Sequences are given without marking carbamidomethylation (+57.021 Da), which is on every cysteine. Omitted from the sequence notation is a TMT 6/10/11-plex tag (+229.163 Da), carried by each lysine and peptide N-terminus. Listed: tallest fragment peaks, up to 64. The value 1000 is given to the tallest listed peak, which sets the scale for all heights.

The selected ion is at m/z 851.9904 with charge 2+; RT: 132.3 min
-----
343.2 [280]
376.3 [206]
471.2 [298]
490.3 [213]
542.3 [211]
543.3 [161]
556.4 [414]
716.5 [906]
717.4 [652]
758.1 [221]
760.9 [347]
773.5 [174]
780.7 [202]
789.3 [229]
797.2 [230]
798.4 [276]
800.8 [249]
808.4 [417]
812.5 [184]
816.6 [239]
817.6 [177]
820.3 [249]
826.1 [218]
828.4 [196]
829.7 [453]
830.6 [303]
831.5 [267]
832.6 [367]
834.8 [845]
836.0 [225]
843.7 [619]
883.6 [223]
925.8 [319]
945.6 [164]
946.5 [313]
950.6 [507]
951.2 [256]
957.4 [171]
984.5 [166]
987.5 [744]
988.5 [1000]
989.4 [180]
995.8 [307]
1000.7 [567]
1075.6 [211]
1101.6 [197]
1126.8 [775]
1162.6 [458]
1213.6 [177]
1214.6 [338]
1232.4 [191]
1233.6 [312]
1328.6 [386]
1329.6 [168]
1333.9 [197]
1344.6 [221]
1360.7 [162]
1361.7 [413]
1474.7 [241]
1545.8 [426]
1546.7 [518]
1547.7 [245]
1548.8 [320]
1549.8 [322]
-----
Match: LQASENDLLNK - firm, 99%
Molecular formula: C68[13C]8H129N17[15N]2O24
Monoisotopic mass: 1701.9667 Da
Error: -0.3 ppm
Backbone bonds with an ion: 7 of 10
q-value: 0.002
Protein match: TBC1 domain family member 1 (Tbc1d1, Q60949)
Position in protein: 831-841
Organism: Mus musculus
Precursor neutral mass: 1701.966 Da
Residues whose order the peaks leave open: S4-E5, N6-D7
Peaks accounted for:
* 343.2 = b1+
* 376.3 = y1+
* 471.2 = b2+
* 490.3 = y2+
* 542.3 = b3+
* 716.5 = y4+
* 945.6 = y6+
* 987.5 = b7+
* 1213.6 = b9+
* 1232.4 = y9+
* 1360.7 = y10+

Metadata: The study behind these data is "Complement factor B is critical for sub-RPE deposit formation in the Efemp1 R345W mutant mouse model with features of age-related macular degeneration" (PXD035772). Biological source: Mus musculus. The study tests whether alternative complement pathway factor B (Cfb) is needed for sub-RPE deposit formation in Efemp1 R345W knock-in mice, a model with features of age-related macular degeneration. Eye proteomes from aged mice of different genotypes were compared by TMT11 multiplexed quantitative proteomics. All runs are fractions of one pooled labelled sample. Peptides were produced with trypsin as the protease. Fragment spectra were generated by CID and measured on Orbitrap Fusion Lumos. Expect fragment mass errors of up to 0.5 m/z.